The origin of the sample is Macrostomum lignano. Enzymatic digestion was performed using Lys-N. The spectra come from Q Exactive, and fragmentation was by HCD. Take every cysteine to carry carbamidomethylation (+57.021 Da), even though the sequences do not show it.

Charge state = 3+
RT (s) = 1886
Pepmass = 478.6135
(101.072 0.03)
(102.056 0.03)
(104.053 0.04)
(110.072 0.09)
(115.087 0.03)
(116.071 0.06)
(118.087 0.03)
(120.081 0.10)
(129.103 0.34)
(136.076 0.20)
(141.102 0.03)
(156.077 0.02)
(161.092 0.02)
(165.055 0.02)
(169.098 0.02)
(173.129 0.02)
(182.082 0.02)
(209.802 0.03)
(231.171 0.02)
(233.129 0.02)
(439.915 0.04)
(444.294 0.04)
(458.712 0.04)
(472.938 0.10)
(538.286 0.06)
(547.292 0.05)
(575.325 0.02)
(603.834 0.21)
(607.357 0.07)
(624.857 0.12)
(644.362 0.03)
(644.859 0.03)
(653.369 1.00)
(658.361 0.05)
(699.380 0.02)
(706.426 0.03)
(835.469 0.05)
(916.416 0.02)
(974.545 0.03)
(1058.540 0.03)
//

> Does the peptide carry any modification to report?
No reportable modification.

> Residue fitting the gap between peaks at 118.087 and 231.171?
Difference 113.084, in line with leucine or isoleucine (L/I) (residue mass 113.084).

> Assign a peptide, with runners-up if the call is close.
{"KGGSIREVYGRLV": "confident"}

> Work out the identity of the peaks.
y(1)+ at 118.09, y(2)+ at 231.17, y(4)+ at 444.29, y(5)+ at 607.36, y(6)+ at 706.43, y(7)+ at 835.47, y(11)++ at 624.86, y(12)++ at 653.37, y(8)-NH3+ at 974.55, y(12)-H2O++ at 644.36, y(12)-NH3++ at 644.86, b(2)-NH3+ at 169.10, prec-NH3+++ at 472.94, immonium E at 102.06, immonium Y at 136.08

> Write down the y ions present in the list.
y1, y2, y4, y5, y6, y7, y11 and y12.

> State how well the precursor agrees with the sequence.
The theoretical m/z is 478.6123, which gives an error of +2.5 ppm.